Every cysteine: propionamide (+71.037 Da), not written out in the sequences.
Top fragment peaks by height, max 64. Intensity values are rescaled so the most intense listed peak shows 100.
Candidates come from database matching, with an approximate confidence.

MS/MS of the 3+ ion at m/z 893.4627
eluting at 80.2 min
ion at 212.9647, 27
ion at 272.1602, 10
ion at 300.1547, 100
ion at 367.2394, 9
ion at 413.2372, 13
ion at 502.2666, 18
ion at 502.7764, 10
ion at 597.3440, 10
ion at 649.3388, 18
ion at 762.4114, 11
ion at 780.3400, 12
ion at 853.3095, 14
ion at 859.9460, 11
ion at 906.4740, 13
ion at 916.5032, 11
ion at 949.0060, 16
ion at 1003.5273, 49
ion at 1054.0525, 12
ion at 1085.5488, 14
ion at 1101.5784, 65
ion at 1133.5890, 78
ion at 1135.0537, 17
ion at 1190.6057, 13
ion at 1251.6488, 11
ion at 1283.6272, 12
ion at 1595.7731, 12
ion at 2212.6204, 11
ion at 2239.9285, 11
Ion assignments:
mz,ion
649.34,y6+
906.47,y9+ +SGI
1003.53,y10+ +P
502.27,y10++
1251.65,y12+ +FT
300.15,b3+ +LGE
413.24,b4+ +L
272.16,a3+
Plausible peptides:
  LGELPSWILM[Oxidation]RDFTPSGIAGAFQR, 90%
PTMs: oxidation on M10
Intensity explained: 38%
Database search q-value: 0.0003
Measured neutral mass: 2677.366 Da

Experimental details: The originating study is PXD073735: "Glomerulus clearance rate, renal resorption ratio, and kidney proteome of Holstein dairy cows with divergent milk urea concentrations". Organism: Bos taurus. Recorded for this sample: strain: German Holstein; material: kidney cortex and medulla; medium: total mixed ration, 15% crude protein. Protease: trypsin. The measurements were made on Q Exactive HF.